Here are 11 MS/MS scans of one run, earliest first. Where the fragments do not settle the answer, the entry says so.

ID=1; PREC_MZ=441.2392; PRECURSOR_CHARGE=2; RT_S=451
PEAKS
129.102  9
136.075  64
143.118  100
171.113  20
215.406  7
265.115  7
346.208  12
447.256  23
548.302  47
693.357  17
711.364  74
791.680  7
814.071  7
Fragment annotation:
ion	m/z
y1-H2O	129.102
immonium Y	136.075
a2	143.118
b2	171.113
y3	346.208
y4	447.256
y5	548.302
y6-H2O	693.357
y6	711.364
Best hit: GLYTTAQK - firm

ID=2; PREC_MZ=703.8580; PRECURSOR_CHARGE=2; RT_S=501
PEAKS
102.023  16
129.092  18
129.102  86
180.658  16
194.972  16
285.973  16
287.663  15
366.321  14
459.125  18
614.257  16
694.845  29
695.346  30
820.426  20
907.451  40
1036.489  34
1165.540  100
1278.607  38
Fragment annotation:
ion	m/z
precursor-H2O²⁺	694.845
precursor-NH3²⁺	695.346
y7	820.426
y8	907.451
y9	1036.489
y10	1165.540
y11	1278.607
Best hit: KIEESTETLNSR - good

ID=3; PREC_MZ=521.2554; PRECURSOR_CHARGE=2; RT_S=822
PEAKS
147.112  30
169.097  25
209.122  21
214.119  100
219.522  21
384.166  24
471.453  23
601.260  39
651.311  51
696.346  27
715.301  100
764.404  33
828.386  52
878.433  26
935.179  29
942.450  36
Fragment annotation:
ion	m/z
y1	147.112
b2	214.119
y5	601.260
y6-CH4SO	651.311
y6	715.301
y7	828.386
y8-CH4SO	878.433
y8	942.450
Best hit: VNINGSYM[+15.9949]K - firm

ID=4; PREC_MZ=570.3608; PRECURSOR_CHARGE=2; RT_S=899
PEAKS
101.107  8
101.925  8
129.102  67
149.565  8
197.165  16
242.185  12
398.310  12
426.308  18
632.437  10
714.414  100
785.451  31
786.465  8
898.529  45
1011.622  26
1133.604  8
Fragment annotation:
ion	m/z
a1	101.107
y1-H2O	129.102
b2	242.185
a4	398.310
b4	426.308
y7	714.414
y8	785.451
y9	898.529
y10	1011.622
Best hit: KLLAPGTQAIK - good

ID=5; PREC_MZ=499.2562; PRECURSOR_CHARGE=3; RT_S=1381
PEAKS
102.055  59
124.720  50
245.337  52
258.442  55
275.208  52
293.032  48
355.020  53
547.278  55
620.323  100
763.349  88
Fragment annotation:
ion	m/z
immonium E	102.055
y2	275.208
b4	547.278
y5	620.323
b6	763.349
Best hit: RFWGSELTEDKK - good

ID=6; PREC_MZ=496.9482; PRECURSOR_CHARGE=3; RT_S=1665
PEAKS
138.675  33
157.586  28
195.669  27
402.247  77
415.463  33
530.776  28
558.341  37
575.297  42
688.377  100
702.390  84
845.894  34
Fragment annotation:
ion	m/z
y4	402.247
y6	558.341
b5	575.297
b6	688.377
y8	702.390
Best hit: DRFGVIVGSGVGGLR - good

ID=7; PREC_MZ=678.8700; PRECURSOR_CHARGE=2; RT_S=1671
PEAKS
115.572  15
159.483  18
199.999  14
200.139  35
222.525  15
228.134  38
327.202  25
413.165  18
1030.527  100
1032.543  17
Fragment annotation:
ion	m/z
a2	200.139
b2	228.134
b3	327.202
y9	1030.527
Best hit: NLVPMVIEQTGR - tentative

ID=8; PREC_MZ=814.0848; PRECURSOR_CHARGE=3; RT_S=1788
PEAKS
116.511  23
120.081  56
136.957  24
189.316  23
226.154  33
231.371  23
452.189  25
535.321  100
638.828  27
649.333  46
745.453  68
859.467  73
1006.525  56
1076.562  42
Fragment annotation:
ion	m/z
immonium F	120.081
PK internal	226.154
y4	535.321
y11²⁺	638.828
b5	649.333
y6	745.453
b7	859.467
b8	1006.525
y9	1076.562
Best hit: DRYLTPIFGTEASDEPLPKYK - good

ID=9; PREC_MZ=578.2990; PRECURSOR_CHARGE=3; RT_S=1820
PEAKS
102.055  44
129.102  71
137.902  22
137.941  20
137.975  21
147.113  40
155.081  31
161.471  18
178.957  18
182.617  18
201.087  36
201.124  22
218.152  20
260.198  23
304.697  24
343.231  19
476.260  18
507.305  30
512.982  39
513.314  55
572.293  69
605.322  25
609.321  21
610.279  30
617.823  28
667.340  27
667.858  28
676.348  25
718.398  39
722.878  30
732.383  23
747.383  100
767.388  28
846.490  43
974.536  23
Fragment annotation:
ion	m/z
immonium E	102.055
y1-H2O	129.102
y1	147.113
y2	260.198
precursor-H2O³⁺	572.293
y5	605.322
b6-H2O	610.279
y10²⁺	617.823
y6	718.398
y12-H2O²⁺	722.878
y13²⁺	767.388
y7	846.490
y8	974.536
Best hit: QAAEVEMQKIESELK - firm

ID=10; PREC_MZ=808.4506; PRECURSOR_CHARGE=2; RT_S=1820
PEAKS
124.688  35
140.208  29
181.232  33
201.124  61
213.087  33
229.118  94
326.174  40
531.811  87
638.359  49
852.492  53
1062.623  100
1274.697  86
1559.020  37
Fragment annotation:
ion	m/z
a2	201.124
PD internal	213.087
b2	229.118
y10²⁺	531.811
y8	852.492
y10	1062.623
y12	1274.697
Best hit: EVLPDPIYGSVVVTK - good

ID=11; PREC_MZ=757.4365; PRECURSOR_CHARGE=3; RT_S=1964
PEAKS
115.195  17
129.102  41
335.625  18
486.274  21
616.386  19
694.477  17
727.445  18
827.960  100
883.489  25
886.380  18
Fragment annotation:
ion	m/z
y1-H2O	129.102
b5	616.386
y7	727.445
y16²⁺	827.960
y17-NH3²⁺	883.489
Best hit: KFLVQPGQFAAVEKVDIVGPK - tentative

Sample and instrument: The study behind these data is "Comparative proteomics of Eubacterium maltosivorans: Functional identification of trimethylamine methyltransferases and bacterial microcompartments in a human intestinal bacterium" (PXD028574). The sample was prepared from Eubacterium maltosivorans. Sample conditions: material: cells; medium: basal medium with 2.5 g/L peptone and 2.5 g/L yeast extract; time: late exponential phase. Digestion enzyme: trypsin. Instrument: Orbitrap Exploris 480, HCD.